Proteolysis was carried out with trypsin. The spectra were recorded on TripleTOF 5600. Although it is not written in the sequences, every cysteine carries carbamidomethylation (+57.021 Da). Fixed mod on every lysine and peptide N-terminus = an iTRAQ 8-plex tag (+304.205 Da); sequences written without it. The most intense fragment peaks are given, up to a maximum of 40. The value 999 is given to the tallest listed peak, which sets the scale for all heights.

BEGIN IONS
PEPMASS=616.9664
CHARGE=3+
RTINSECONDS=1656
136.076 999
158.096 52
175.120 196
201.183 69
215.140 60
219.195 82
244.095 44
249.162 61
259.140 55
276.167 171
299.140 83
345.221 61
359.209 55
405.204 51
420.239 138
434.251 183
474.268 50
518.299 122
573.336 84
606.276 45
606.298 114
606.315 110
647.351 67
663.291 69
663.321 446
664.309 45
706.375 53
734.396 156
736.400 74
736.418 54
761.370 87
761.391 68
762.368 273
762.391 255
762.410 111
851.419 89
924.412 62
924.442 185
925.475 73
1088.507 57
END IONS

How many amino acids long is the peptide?
Residue count: 13.

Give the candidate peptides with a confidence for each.
EGDGVYYNELETR
Est. probability: 99%
Alternatives: none close

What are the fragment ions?
136.076	Y immonium
663.321	b4
762.391	b5
175.120	y1
924.442	y7
434.251	b1
276.167	y2
734.396	a5
518.299	y4
606.298	b3
761.370	y6
925.475	b6
1088.507	b7
259.140	y2-NH3
405.204	y3

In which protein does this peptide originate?
RNA polymerase II-associated factor 1 homolog (PAF1, A0ABI7X4R8), residues 317 to 329.

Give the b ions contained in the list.
b1, b3, b4, b5, b6 and b7.